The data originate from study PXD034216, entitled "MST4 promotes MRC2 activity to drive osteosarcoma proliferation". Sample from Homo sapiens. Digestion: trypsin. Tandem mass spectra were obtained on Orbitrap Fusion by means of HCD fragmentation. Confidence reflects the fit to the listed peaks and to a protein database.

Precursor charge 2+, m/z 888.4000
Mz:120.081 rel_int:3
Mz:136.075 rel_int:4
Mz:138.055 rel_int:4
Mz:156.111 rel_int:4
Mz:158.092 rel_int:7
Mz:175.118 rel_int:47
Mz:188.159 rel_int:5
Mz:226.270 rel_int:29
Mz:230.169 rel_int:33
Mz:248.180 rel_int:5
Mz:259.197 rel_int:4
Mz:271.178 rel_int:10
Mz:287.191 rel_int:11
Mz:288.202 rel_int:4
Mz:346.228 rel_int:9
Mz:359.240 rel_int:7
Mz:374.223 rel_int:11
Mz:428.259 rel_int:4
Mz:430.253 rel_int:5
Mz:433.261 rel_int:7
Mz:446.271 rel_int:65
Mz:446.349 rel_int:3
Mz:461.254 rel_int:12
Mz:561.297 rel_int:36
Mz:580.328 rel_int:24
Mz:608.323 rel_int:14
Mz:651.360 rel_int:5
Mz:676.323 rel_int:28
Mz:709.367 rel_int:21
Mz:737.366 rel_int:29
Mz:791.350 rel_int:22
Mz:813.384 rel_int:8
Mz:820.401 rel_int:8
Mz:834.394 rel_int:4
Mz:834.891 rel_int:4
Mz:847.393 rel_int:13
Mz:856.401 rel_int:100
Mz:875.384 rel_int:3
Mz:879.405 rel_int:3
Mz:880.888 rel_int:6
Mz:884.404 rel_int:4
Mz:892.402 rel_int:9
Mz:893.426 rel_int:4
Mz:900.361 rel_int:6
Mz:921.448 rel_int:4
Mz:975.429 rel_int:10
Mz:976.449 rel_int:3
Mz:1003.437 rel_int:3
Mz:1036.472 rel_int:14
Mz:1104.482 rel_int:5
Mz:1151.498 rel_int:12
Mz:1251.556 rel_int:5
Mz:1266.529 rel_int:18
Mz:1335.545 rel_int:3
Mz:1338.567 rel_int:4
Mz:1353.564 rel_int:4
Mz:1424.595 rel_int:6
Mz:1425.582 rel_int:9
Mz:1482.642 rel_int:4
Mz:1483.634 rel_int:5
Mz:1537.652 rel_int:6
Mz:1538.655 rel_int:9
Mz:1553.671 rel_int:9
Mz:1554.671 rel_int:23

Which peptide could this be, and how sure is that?
1. (tmt)-GSSFEM(ox)TDDDSAIR - 99%

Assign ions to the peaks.
120.081 immonium F, 158.092 y1-NH3, 175.118 y1, 230.169 whole tag, 259.197 a1, 271.178 y2-NH3, 287.191 b1, 288.202 y2, 346.228 a2, 359.240 y3, 374.223 b2, 428.259 y4-H2O, 433.261 a3, 446.271 y4, 461.254 b3, 561.297 y5, 580.328 a4, 608.323 b4, 676.323 y6, 709.367 a5, 737.366 b5, 791.350 y7, 820.401 b6-CH4SO, 856.401 a6, 884.404 b6, 892.402 y8, 921.448 b7-CH4SO, 975.429 y9-CH4SO, 1036.472 b8-CH4SO, 1104.482 y10-CH4SO, 1151.498 b9-CH4SO, 1266.529 b10-CH4SO, 1353.564 b11-CH4SO, 1424.595 b12-CH4SO

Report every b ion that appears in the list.
b1, b2, b3, b4, b5 and b6.

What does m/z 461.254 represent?
The identity of the m/z 461.254 peak is b3: the first 3 residues (GSS), charge 1+.

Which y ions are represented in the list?
y1, y2, y3, y4, y5, y6, y7 and y8.